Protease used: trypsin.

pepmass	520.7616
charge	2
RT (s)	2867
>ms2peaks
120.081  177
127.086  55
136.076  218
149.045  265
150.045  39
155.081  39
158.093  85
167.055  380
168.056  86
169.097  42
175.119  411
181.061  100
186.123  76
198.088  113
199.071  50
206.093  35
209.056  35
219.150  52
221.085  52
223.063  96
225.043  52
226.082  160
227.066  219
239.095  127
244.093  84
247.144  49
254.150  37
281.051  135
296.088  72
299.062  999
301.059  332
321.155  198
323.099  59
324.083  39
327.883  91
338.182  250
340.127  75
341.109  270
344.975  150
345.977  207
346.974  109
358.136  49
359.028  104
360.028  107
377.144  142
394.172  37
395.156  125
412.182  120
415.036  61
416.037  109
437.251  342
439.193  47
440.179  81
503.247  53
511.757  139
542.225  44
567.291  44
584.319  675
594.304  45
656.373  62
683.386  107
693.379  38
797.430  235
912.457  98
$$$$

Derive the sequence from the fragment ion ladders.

Neutral mass 1039.509 Da (precursor m/z 520.7616, 2+).

We read the y series from the C-terminus, starting from water plus a proton (19.018):
y1 175.119: +156.101 = R
y2 338.182: +163.063 = Y
y3 437.251: +99.069 = V
y4 584.319: +147.068 = F
y5 683.386: +99.067 = V
y6 797.430: +114.044 = N
y7 912.457: +115.027 = D
Last y ion to MH+: 128.06 = Q

b series, read from the N-terminus, starting from a proton (1.007):
b2 244.093: +243.086 = tentatively D + Q, or E + N, or G + W, order unknown
b3 358.136: +114.043 = N

The peptide that matches is QDNVFVYR, with a calculated mass of 1039.509 Da.

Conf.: 0.99
Identified fragments: [(175.12, "y1"), (338.18, "y2"), (437.25, "y3"), (584.32, "y4"), (683.39, "y5"), (797.43, "y6"), (912.46, "y7"), (244.09, "b2"), (358.14, "b3"), (158.09, "y1-NH3"), (321.16, "y2-NH3"), (567.29, "y4-NH3"), (226.08, "b2-H2O"), (227.07, "b2-NH3"), (340.13, "b3-H2O"), (341.11, "b3-NH3"), (439.19, "b4-H2O"), (440.18, "b4-NH3"), (511.76, "parent-H2O(2+)"), (219.15, "internal VF-CO"), (247.14, "internal VF"), (120.08, "imm F"), (136.08, "imm Y")]